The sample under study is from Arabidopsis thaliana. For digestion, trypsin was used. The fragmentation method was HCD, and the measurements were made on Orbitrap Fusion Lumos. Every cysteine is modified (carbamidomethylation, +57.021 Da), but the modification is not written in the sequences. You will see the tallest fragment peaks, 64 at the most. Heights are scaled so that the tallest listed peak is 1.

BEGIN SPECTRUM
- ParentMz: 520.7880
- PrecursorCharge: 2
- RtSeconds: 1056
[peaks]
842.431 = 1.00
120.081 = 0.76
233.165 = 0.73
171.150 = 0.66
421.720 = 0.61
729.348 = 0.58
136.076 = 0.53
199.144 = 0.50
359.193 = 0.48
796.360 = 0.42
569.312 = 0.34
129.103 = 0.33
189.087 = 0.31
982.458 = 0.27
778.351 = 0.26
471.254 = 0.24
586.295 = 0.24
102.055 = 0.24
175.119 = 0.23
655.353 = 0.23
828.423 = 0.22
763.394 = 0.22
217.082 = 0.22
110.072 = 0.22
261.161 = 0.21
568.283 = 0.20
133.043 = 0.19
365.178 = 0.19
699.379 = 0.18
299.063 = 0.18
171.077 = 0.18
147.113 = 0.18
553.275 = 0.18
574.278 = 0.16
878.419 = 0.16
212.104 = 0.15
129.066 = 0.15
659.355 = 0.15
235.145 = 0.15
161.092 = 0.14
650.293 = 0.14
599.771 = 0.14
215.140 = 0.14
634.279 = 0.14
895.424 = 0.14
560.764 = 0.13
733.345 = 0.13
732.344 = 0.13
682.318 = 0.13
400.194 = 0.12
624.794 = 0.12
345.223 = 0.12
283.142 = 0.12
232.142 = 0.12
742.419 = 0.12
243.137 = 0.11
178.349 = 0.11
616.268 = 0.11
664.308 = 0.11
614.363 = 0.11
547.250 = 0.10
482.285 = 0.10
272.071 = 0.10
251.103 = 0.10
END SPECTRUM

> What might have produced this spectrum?
VVLCSHLGR, probability 0.99

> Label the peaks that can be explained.
110.072: immonium H
133.043: immonium C(cam)
171.150: a2
175.119: y1
199.144: b2
232.142: y2
345.223: y3
365.178: y6^2
421.720: y7^2
471.254: y8^2
482.285: y4
569.312: y5
729.348: y6
842.431: y7

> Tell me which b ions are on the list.
b2.

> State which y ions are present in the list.
y1, y2, y3, y4, y5, y6, y7 and y8.